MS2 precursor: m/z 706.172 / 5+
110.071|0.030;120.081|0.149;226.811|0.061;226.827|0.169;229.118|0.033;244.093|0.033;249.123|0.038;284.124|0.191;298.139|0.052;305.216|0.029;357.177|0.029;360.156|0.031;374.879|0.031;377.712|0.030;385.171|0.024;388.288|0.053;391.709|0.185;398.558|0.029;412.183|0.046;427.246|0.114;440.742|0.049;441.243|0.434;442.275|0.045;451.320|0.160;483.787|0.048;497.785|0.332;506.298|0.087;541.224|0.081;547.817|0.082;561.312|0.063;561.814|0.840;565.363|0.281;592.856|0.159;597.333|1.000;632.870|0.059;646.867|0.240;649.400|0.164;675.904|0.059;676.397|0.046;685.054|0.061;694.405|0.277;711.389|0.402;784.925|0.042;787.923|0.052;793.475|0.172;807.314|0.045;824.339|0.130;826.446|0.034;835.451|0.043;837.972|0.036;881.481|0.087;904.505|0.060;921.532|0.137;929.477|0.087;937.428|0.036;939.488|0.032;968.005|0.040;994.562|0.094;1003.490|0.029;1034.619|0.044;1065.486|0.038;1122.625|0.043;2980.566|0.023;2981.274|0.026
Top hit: (tmtpro)-HGGPEVLQAVEFTPADPAENEIQVENK(tmtpro)
Confidence: 0.99
Mods: a TMTpro tag on the N-terminus and a TMTpro tag on K27
Calculated mass: 3525.8237 Da
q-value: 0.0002
Order not fixed by the main ion series: G2-E5, P14-D16, P17-E21
Marked peaks:
110.071|0.030 immonium H;120.081|0.149 immonium F;226.811|0.061 unassigned;226.827|0.169 unassigned;229.118|0.033 internal-EV;244.093|0.033 internal-EN;249.123|0.038 internal-FT;284.124|0.191 internal-GPE;298.139|0.052 internal-PAE;305.216|0.029 whole tag;357.177|0.029 internal-NEI;360.156|0.031 unassigned;374.879|0.031 unassigned;377.712|0.030 unassigned;385.171|0.024 internal-TPAD;388.288|0.053 unassigned;391.709|0.185 b5^2;398.558|0.029 unassigned;412.183|0.046 internal-PAEN;427.246|0.114 unassigned;440.742|0.049 unassigned;441.243|0.434 b6^2;442.275|0.045 b1;451.320|0.160 y1;483.787|0.048 unassigned;497.785|0.332 b7^2;506.298|0.087 unassigned;541.224|0.081 internal-PAENE;547.817|0.082 unassigned;561.312|0.063 unassigned;561.814|0.840 b8^2;565.363|0.281 y2;592.856|0.159 unassigned;597.333|1.000 b9^2;632.870|0.059 unassigned;646.867|0.240 b10^2;649.400|0.164 unassigned;675.904|0.059 unassigned;676.397|0.046 y3-H2O;685.054|0.061 unassigned;694.405|0.277 y3;711.389|0.402 b11^2;784.925|0.042 b12^2;787.923|0.052 y11^2;793.475|0.172 y4;807.314|0.045 unassigned;824.339|0.130 unassigned;826.446|0.034 b13-H2O^2;835.451|0.043 b13^2;837.972|0.036 unassigned;881.481|0.087 b6;904.505|0.060 y5-NH3;921.532|0.137 y5;929.477|0.087 y14^2;937.428|0.036 unassigned;939.488|0.032 unassigned;968.005|0.040 b16-H2O^2;994.562|0.094 b7;1003.490|0.029 unassigned;1034.619|0.044 y6;1065.486|0.038 unassigned;1122.625|0.043 b8;2980.566|0.023 unassigned;2981.274|0.026 unassigned

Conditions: Digestion was done with trypsin. MS instrument: Orbitrap Fusion Lumos.